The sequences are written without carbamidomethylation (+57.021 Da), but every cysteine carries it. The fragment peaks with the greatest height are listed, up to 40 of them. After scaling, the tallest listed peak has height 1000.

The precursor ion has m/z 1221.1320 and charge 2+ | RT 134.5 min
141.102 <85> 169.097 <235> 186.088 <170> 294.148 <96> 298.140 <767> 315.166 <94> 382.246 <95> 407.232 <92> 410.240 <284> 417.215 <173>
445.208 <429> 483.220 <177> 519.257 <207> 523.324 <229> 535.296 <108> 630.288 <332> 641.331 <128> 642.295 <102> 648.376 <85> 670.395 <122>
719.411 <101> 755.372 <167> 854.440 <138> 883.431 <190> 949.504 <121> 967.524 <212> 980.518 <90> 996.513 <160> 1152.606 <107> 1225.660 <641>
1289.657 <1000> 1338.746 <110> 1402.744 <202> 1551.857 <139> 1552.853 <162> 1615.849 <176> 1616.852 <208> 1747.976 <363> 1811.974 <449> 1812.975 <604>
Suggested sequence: GQPAEFPVGGVIPGWTEALQLM[Oxidation]K
Assignment confidence: near certain
PTMs: oxidation on M22; Formula: C112H173N27O32S; Theoretical neutral mass: 2440.2461 Da; Intensity explained: 80%; Measured neutral mass: 2440.249 Da
Peak annotations:
186.088 → b2
294.148 → y2
298.140 → internal PAE
407.232 → y3
410.240 → internal PVGGV
445.208 → internal PAEF
483.220 → b5
523.324 → internal PVGGVI
535.296 → y4
630.288 → b6
641.331 → internal PAEFPV
648.376 → y5
719.411 → y6
883.431 → b9
949.504 → y8
1152.606 → b12
1225.660 → y11-CH4SO
1289.657 → y11
1338.746 → y12-CH4SO
1402.744 → y12
1551.857 → y15-CH4SO
1552.853 → y15-CH4SO iso1
1615.849 → y15
1616.852 → y15 iso1
1747.976 → y17-CH4SO
1811.974 → y17
1812.975 → y17 iso1

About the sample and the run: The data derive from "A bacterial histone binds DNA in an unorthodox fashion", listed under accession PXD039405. The sample: organism: Bdellovibrio bacteriovorus; material: cells; extract: whole cell extract; method: Q Exactive, HCD, 120 min gradient. The protease here was trypsin. The experiment used HCD for fragmentation.